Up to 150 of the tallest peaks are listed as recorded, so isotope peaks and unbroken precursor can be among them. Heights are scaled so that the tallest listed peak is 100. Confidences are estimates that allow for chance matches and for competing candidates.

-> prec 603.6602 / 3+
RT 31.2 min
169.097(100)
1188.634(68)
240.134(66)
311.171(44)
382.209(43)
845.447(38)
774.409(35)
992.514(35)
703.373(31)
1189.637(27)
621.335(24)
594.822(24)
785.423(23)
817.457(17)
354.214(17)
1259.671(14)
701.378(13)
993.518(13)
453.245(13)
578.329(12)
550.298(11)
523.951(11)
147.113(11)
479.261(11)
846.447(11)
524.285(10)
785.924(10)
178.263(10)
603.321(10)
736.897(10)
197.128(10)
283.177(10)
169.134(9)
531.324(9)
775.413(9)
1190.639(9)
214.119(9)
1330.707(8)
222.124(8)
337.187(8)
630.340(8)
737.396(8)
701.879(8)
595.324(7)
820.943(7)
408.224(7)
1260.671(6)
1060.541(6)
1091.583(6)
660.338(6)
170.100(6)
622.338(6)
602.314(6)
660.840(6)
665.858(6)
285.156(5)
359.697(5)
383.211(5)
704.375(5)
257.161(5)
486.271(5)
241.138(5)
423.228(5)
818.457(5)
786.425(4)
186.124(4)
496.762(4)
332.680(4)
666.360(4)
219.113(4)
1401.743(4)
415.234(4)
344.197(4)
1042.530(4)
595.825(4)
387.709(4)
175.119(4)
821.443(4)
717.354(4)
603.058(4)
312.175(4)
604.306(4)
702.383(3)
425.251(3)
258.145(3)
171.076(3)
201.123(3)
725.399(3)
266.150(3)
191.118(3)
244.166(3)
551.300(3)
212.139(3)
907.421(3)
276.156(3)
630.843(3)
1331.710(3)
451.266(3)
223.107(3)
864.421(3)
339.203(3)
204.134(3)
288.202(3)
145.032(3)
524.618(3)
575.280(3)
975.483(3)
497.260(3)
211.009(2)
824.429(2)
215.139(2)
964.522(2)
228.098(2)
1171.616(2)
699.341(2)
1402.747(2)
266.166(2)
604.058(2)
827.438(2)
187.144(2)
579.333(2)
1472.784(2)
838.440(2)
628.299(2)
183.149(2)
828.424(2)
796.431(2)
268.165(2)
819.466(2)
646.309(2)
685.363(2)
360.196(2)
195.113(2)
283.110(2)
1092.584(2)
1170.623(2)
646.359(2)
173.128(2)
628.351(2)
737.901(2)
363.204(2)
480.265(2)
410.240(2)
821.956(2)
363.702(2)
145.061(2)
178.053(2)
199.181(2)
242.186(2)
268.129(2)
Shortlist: no peptide assigned

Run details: Digestion: trypsin. Spectra from Orbitrap Fusion Lumos, fragmentation method HCD.